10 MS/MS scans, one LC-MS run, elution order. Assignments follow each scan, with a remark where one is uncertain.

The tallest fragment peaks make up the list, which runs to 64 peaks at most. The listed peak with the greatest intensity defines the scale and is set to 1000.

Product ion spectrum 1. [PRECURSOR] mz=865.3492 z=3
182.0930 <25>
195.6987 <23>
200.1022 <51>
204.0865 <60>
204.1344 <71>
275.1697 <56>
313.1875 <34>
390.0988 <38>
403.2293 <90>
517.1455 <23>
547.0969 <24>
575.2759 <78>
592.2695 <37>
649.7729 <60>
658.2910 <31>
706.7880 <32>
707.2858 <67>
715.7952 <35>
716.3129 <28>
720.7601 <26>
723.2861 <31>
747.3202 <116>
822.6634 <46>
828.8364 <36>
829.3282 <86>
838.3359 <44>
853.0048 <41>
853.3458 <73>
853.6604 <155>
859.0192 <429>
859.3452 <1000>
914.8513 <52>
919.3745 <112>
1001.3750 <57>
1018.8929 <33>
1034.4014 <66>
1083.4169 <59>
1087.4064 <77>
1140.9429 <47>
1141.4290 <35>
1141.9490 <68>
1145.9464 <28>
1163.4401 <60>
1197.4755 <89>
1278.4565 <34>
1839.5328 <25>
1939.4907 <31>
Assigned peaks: 204.1344: y2; 275.1697: y3; 403.2293: y5; 575.2759: y7; 747.3202: y9; 919.3745: y11; 1034.4014: y12; 1163.4401: y13; 1278.4565: y14; 1018.8929: y20²⁺; 1083.4169: y21²⁺; 1140.9429: y22²⁺; 1197.4755: y23²⁺; 200.1022: b2; 313.1875: b3; 658.2910: b11²⁺; 715.7952: b12²⁺; 182.0930: b2-H2O; 592.2695: b10-NH3²⁺; 649.7729: b11-NH3²⁺; 706.7880: b12-H2O²⁺; 707.2858: b12-NH3²⁺; 828.8364: b14-H2O²⁺; 829.3282: b14-NH3²⁺; 914.8513: b16-H2O²⁺; 1001.3750: b18-NH3²⁺; 1087.4064: b20-NH3²⁺; 859.0192: prec-H2O³⁺; 859.3452: prec-NH3³⁺
Rank 1: QALDEKERDDDDEDGDGDGDGAAGK selected as M+1 (confidence 0.99)
Stretches of unproven order: Q1-A2, K6-D11, G15-D16, G17-D18, G19-D20, G21-A22, G24-K25

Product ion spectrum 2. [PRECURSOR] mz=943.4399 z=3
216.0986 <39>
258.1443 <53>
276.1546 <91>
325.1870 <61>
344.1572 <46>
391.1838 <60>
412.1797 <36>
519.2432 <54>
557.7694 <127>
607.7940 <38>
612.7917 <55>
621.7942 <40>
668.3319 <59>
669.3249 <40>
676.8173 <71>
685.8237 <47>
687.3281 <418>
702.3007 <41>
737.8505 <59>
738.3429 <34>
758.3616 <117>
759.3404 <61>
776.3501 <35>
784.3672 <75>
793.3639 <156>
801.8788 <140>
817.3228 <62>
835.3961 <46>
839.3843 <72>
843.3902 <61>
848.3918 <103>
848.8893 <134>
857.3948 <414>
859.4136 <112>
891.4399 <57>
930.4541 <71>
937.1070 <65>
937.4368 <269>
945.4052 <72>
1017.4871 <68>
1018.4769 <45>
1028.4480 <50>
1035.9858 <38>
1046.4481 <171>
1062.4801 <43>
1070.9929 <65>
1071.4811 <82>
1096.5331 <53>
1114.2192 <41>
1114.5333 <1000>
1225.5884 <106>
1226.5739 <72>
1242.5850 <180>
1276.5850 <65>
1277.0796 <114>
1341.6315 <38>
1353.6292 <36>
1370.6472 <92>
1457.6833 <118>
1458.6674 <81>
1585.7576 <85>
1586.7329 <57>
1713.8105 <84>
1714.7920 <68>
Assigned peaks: 276.1546: y2; 391.1838: y3; 519.2432: y5; 687.3281: y7; 758.3616: y8; 859.4136: y9; 930.4541: y10; 1017.4871: y11; 1114.5333: y12; 557.7694: y12²⁺; 1242.5850: y13; 621.7942: y13²⁺; 1370.6472: y14; 685.8237: y14²⁺; 1457.6833: y15; 1585.7576: y16; 793.3639: y16²⁺; 891.4399: y18²⁺; 1458.6674: b13; 1586.7329: b14; 1714.7920: b15; 1035.9858: b19²⁺; 1071.4811: b20²⁺; 1277.0796: b25²⁺; 1341.6315: b26²⁺; 258.1443: y2-H2O; 669.3249: y7-H2O; 1096.5331: y12-H2O; 1225.5884: y13-NH3; 612.7917: y13-H2O²⁺; 676.8173: y14-H2O²⁺; 784.3672: y16-H2O²⁺; 1353.6292: b12-H2O; 848.8893: b15-H2O²⁺; 1062.4801: b20-H2O²⁺; 937.4368: prec-H2O³⁺; 216.0986: int(QS); 325.1870: int(PVQ); 344.1572: int(QSQ); 412.1797: int(PAGAD); 668.3319: int(PVQSQQ)
Rank 1: (carb)-MEEGGRDKTPVQSQQPSATAPAGADEK (confidence 0.55); else another sequence or form (confidence 0.45)

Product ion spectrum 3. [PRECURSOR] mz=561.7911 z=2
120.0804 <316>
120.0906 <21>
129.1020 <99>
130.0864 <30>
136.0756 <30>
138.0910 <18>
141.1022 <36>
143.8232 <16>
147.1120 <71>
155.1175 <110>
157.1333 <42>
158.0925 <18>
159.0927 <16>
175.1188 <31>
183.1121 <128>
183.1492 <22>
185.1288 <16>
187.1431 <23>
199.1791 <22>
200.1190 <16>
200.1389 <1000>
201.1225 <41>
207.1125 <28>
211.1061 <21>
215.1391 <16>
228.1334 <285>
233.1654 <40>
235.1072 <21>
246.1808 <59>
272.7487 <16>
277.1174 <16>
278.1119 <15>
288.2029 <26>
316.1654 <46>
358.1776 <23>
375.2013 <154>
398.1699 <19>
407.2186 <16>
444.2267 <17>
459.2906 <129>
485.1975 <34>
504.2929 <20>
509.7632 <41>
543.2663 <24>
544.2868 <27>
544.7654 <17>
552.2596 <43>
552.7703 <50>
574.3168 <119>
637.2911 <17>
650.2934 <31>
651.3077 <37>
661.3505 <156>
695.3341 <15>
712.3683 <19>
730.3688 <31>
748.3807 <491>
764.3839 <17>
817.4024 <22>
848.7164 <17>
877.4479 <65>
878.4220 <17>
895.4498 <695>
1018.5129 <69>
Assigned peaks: 147.1120: y1; 246.1808: y2; 459.2906: y5; 574.3168: y6; 661.3505: y7; 748.3807: y8; 895.4498: y9; 228.1334: b2; 375.2013: b3; 129.1020: y1-H2O; 130.0864: y1-NH3; 730.3688: y8-H2O; 878.4220: y9-NH3; 211.1061: b2-NH3; 358.1776: b3-NH3; 444.2267: b4-H2O; 200.1389: a2; 207.1125: int(FS-CO); 235.1072: int(FS); 120.0804: Imm-F
Rank 1: NLFSSN(deam)GGVVK (confidence 0.99)
Stretches of unproven order: N1-L2, G7-V9

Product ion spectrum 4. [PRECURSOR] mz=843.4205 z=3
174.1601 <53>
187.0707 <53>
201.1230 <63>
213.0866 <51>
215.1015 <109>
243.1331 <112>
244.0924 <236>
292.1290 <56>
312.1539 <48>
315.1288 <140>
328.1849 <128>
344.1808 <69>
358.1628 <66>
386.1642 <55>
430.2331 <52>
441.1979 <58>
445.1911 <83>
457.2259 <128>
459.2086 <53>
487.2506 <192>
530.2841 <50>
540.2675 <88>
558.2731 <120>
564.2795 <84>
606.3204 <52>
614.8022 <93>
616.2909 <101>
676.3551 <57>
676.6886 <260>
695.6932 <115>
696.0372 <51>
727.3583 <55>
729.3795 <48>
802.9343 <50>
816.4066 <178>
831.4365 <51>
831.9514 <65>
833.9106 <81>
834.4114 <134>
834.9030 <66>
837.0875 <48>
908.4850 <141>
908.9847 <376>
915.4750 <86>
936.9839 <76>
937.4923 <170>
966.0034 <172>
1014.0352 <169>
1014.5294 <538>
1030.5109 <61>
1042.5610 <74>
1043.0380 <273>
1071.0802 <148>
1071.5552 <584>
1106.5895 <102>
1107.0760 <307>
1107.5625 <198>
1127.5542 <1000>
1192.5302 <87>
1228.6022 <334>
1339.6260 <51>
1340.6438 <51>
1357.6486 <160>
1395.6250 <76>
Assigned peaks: 430.2331: y4; 487.2506: y5; 616.2909: y6; 1030.5109: y10; 1127.5542: y11; 564.2795: y11²⁺; 1228.6022: y12; 614.8022: y12²⁺; 187.0707: b2; 328.1849: int(VDI)
Rank 1: ADVDISGPKVEVSTPEVSVEGPEGK selected as M+3 (confidence 0.85); else another sequence or form (confidence 0.15)
Stretches of unproven order: A1-D2, V3-S13, E16-V19, P22-K25

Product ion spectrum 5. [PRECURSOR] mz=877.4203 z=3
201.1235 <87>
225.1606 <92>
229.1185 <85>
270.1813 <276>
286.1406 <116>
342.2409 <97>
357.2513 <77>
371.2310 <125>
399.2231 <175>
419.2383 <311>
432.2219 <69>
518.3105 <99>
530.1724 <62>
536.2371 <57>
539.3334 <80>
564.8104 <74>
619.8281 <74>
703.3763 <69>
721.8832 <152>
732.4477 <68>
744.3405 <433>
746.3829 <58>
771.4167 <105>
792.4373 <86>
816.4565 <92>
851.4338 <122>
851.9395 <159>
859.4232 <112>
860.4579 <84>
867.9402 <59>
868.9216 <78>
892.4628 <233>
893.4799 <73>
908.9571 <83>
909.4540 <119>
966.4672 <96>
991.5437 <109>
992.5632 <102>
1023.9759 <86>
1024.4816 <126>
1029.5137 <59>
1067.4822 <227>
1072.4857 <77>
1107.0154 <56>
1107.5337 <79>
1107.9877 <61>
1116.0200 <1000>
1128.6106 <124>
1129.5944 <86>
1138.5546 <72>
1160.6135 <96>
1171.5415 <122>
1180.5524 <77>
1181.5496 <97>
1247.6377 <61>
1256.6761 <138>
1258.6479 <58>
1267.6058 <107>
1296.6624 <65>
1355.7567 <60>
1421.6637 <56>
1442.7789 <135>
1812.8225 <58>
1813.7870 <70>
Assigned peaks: 419.2383: y3; 518.3105: y4; 732.4477: y6; 892.4628: y7; 991.5437: y8; 1128.6106: y9; 564.8104: y9²⁺; 1256.6761: y10; 1442.7789: y12; 721.8832: y12²⁺; 771.4167: y13²⁺; 851.4338: y14²⁺; 908.9571: y15²⁺; 966.4672: y16²⁺; 1023.9759: y17²⁺; 1067.4822: y18²⁺; 1116.0200: y19²⁺; 1180.5524: y20²⁺; 270.1813: b3; 399.2231: b4; 619.8281: y10-H2O²⁺; 1107.0154: y19-H2O²⁺; 1171.5415: y20-H2O²⁺; 371.2310: a4; 201.1235: int(VE-CO); 229.1185: int(VE); 286.1406: int(GVE); 530.1724: int(PSDDD); 851.9395: y14²⁺ M+1; 909.4540: y15²⁺ M+1; 1024.4816: y17²⁺ M+1
Rank 1: LGVEPSDDDC(cam)VSVQHVC(cam)TIVPFR selected as M+1 (confidence 0.99)
Stretches of unproven order: L1-V3, S12-V13, T18-I19, P21-R23

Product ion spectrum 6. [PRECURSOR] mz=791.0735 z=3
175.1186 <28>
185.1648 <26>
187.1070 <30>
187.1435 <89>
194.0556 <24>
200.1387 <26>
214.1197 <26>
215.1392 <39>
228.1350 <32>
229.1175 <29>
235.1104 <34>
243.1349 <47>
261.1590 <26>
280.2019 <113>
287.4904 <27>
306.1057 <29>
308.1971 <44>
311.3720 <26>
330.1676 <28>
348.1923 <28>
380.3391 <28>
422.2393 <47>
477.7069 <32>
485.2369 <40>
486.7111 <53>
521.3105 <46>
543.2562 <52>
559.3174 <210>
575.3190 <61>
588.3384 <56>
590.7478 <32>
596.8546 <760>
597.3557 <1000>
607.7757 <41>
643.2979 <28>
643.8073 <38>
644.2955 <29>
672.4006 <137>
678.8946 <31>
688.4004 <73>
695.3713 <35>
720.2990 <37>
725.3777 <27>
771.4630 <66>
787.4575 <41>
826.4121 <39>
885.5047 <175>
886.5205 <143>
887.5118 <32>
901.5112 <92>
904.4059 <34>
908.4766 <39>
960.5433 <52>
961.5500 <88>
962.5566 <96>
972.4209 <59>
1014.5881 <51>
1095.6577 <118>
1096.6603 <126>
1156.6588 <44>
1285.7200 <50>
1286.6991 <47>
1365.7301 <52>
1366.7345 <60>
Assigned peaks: 261.1590: y2; 348.1923: y3; 575.3190: y5; 688.4004: y6; 787.4575: y7; 901.5112: y8; 1014.5881: y9; 1156.6588: y11; 1285.7200: y12; 972.4209: b9
Rank 1: QALMDNANNLEAALNVLLNSNK selected as M+1 (confidence 0.90)
Stretches of unproven order: Q1-N9, L18-N19, N21-K22

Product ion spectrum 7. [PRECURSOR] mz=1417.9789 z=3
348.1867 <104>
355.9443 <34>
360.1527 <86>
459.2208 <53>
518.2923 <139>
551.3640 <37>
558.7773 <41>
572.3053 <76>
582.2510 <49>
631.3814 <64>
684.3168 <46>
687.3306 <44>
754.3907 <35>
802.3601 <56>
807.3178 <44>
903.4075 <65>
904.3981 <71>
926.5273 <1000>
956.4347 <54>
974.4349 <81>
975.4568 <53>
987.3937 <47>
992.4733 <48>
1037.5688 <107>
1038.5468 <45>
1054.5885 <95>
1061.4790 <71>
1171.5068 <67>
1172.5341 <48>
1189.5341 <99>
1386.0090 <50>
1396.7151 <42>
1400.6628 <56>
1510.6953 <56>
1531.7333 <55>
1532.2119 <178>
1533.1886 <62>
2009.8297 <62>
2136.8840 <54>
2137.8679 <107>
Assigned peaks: 348.1867: y3; 518.2923: y5; 631.3814: y6; 926.5273: y9; 1054.5885: y10; 360.1527: b3; 459.2208: b4; 572.3053: b5; 687.3306: b6; 802.3601: b7; 903.4075: b8; 974.4349: b9; 1061.4790: b10; 1189.5341: b11; 1037.5688: y10-NH3; 754.3907: y14-NH3²⁺; 956.4347: b9-H2O
Rank 1: DPFVLDDTASQPGDNDEPFDFFEQQDQVQPPTLGLSNK selected as M+1 (confidence 0.35); else DPFVLDDTASQPGDN(deam)DEPFDFFEQQDQVQPPTLGLSNK (confidence 0.30); else DPFVLDDTASQPGDNDEPFDFFEQQDQ(deam)VQPPTLGLSNK (confidence 0.10); else DPFVLDDTASQPGDNDEPFDFFEQQ(deam)DQVQPPTLGLSNK (confidence 0.05); else another sequence or form (confidence 0.20)
The extra dalton could be deamidation or an isotope peak.

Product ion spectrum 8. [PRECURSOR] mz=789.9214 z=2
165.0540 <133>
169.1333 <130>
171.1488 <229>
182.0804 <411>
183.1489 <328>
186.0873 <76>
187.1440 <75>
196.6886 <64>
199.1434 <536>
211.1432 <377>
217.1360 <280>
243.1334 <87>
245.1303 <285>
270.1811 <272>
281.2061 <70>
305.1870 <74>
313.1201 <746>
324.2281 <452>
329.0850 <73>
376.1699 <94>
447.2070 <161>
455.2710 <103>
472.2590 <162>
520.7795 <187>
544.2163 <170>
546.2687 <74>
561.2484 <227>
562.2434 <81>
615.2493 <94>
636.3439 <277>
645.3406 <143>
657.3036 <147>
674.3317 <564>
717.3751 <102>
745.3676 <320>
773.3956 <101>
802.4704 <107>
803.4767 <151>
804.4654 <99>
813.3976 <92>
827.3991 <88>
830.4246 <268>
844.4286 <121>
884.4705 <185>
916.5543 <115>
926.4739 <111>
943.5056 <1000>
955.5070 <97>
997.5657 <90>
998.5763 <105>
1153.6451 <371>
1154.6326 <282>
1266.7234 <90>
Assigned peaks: 182.0804: y1; 313.1201: y2; 636.3439: y5; 199.1434: b2; 270.1811: b3; 645.3406: b6; 830.4246: b8; 943.5056: b9; 1153.6451: b11; 1266.7234: b12; 813.3976: b8-NH3; 926.4739: b9-NH3; 171.1488: a2; 183.1489: int(IP-CO); 186.0873: int(AN); 211.1432: int(IP); 245.1303: int(PF); 324.2281: int(IPL); 376.1699: int(PFM); 447.2070: int(APFM); 455.2710: int(PLLM); 561.2484: int(PFMAN); 674.3317: int(PFMANI)
Rank 1: VVAPFMANIPLLMY (confidence 0.99)
Stretches of unproven order: P4-M6, A7-N8, P10-L11

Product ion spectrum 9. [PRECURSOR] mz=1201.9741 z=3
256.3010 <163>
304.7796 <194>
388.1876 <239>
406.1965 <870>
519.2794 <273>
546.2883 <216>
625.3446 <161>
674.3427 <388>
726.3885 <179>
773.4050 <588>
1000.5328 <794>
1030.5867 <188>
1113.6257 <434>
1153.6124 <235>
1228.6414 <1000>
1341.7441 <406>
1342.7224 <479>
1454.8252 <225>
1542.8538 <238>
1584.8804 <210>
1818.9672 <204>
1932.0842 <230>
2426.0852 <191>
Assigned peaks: 546.2883: y4; 674.3427: y5; 773.4050: y6; 1000.5328: y8; 1113.6257: y9; 1228.6414: y10; 1341.7441: y11; 1454.8252: y12; 406.1965: b3; 519.2794: b4; 388.1876: b3-H2O
Rank 1: ELYIPSVDLLTAQDLLSFELLDINIVQELER selected as M+2 (confidence 0.75); else ELYIPSVDLLTAQ(deam)DLLSFELLDINIVQELER selected as M+1 (confidence 0.10)
The extra dalton could be deamidation or an isotope peak.

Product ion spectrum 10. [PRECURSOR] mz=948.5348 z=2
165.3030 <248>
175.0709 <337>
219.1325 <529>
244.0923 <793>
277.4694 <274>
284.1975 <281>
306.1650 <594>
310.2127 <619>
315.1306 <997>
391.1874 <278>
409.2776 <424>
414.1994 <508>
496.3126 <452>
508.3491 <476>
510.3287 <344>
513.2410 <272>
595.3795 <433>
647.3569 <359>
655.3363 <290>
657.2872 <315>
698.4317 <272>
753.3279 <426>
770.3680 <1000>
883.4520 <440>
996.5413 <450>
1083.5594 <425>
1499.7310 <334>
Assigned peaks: 219.1325: y2; 306.1650: y3; 244.0923: b2; 315.1306: b3; 414.1994: b4; 657.2872: b6; 770.3680: b7; 883.4520: b8; 996.5413: b9; 1083.5594: b10; 698.4317: y7-H2O; 753.3279: b7-NH3; 175.0709: int(SS); 310.2127: int(PLV); 409.2776: int(PLVV); 508.3491: int(PLVVV); 595.3795: int(PLVVVS)
Rank 1: DQAVENILLSPLVVVSSL (confidence 0.99)
Stretches of unproven order: D1-Q2, E5-N6, P11-V15, S17-L18

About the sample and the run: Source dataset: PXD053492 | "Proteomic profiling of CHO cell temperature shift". The sample derives from Cricetulus griseus. The sample: strain: CHO-K1 (monoclonal antibody producing); material: cells; medium: SFM-II; treatment: temperature shift to 31 °C. Digested with trypsin. Spectra were acquired by HCD fragmentation; the instrument was Orbitrap Eclipse.